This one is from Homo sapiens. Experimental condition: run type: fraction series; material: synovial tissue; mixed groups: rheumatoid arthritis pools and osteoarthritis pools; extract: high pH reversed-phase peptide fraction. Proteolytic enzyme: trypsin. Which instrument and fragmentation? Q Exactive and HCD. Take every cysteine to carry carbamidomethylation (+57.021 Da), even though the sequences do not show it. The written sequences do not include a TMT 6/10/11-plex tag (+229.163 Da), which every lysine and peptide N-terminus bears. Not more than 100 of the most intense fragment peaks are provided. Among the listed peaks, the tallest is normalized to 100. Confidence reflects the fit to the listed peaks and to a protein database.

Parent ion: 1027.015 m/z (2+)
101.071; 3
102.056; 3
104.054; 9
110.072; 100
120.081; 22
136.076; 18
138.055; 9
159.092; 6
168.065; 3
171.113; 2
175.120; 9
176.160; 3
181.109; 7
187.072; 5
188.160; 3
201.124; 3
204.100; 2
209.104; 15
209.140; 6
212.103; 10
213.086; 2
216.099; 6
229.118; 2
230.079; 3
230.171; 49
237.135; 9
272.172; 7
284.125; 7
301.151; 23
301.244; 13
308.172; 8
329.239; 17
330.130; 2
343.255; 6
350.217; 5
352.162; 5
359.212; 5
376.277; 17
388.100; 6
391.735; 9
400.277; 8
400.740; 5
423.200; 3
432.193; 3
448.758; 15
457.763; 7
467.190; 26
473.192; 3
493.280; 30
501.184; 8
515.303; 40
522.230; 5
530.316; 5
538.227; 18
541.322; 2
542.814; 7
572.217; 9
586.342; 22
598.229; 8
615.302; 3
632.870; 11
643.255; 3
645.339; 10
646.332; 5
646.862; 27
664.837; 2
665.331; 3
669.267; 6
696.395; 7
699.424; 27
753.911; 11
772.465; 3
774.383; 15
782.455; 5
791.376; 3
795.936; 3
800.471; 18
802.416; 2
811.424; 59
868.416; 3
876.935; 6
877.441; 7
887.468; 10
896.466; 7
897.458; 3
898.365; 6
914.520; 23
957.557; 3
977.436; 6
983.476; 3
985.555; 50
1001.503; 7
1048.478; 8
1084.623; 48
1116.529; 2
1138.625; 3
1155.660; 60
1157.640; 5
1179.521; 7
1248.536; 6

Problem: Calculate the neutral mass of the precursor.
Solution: The m/z less the proton mass (1.00728), all multiplied by 2, is 2052.015 Da.

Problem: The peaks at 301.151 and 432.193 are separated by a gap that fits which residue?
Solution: Gap: 131.042 | Match: methionine (M) | Residue mass: 131.040

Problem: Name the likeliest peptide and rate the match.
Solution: VADALTNAVAHVDDMPNA [very high]

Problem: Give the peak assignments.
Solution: y(2) = 204.100, y(3) = 301.151, y(4) = 432.193, y(8) = 898.365, b(1) = 329.239, b(2) = 400.277, b(3) = 515.303, b(4) = 586.342, b(5) = 699.424, b(6) = 800.471, b(7) = 914.520, b(8) = 985.555, b(9) = 1084.623, b(10) = 1155.660, b(11)^2 = 646.862, b(12)^2 = 696.395, b(13)^2 = 753.911, b(14)^2 = 811.424, b(15)^2 = 876.935, y(2)-17 = 187.072, y(3)-17 = 284.125, b(6)-18 = 782.455, b(10)-17 = 1138.625, b(14)-18^2 = 802.416, a(1) = 301.244, a(8) = 957.557, int AV = 171.113, int AH-28 = 181.109, int AH = 209.104, int HV-28 = 209.140, int PN = 212.103, int TN = 216.099, int HV = 237.135, int VAH = 308.172, int VDD = 330.130, int HVD = 352.162, int AHVD = 423.200, int HVDD = 467.190, imm(M) = 104.054, imm(H) = 110.072, whole tag = 230.171, b(15)^2+i = 877.441

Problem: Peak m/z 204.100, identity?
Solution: m/z 204.100 is due to y(2), that is, the last 2 residues (NA), charge 1+.

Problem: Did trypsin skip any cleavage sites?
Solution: No.

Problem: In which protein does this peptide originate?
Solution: Hemoglobin subunit alpha (HBA1, P69905), residues 63 to 80.